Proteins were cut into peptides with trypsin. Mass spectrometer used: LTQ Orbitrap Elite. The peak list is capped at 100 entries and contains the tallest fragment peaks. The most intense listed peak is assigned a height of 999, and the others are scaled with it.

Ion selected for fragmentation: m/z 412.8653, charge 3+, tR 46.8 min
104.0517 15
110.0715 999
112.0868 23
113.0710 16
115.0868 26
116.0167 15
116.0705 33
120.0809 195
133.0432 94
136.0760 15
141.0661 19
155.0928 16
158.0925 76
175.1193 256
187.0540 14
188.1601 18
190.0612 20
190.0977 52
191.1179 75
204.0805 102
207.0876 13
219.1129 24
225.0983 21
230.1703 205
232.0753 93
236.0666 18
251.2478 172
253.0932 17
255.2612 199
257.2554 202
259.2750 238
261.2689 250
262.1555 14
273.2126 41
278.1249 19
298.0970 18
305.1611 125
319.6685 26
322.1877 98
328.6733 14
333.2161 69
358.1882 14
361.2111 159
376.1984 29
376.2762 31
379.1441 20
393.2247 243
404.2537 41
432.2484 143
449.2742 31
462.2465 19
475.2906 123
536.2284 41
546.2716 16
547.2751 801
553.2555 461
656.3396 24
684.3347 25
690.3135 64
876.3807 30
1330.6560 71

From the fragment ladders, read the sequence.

Taking the precursor at m/z 412.8653 with its charge of 3+, we get a neutral mass of 1235.574 Da.

Starting from water plus a proton (19.018), the y series reads from the C-terminus:
y1 175.1193: +156.1015 = R
y2 322.1877: +147.0684 = F
y3 393.2247: +71.0370 = A
y4 553.2555: +160.0308 = C(+57.02)
y5 690.3135: +137.0580 = H
y? 876.3807: +186.0672 = a gap that fits W, or A + D, or E + G (order open)
Mass difference, last y ion to MH+: 360.20 = M with the terminal +229.16

Here is the b series, read from the N-terminus and starting from a proton (1.007):
b1 361.2111: +360.2038 = M with the terminal +229.16
b2 432.2484: +71.0373 = A
b3 547.2751: +115.0267 = D
b4 684.3347: +137.0596 = H

The peptide assignment is [+229.1629]-MADHC[+57.0215]AFR, for which the calculated mass is 1235.574 Da.

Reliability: 99%
Marked peaks: 175.12 = y1 | 322.19 = y2 | 393.22 = y3 | 553.26 = y4 | 690.31 = y5 | 876.38 = y7 | 361.21 = b1 | 432.25 = b2 | 547.28 = b3 | 684.33 = b4 | 158.09 = y1-NH3 | 305.16 = y2-NH3 | 376.20 = y3-NH3 | 536.23 = y4-NH3 | 333.22 = a1 | 404.25 = a2 | 656.34 = a4 | 191.12 = internal AF-CO | 204.08 = internal C[+57.0215]A-CO | 219.11 = internal AF | 225.10 = internal DH-CO | 232.08 = internal C[+57.0215]A | 253.09 = internal DH | 298.10 = internal HC[+57.0215] | 379.14 = internal C[+57.0215]AF | 104.05 = immonium M | 110.07 = immonium H | 112.09 = immonium R-NH3 | 120.08 = immonium F | 133.04 = immonium C(cam) | 230.17 = cleaved tag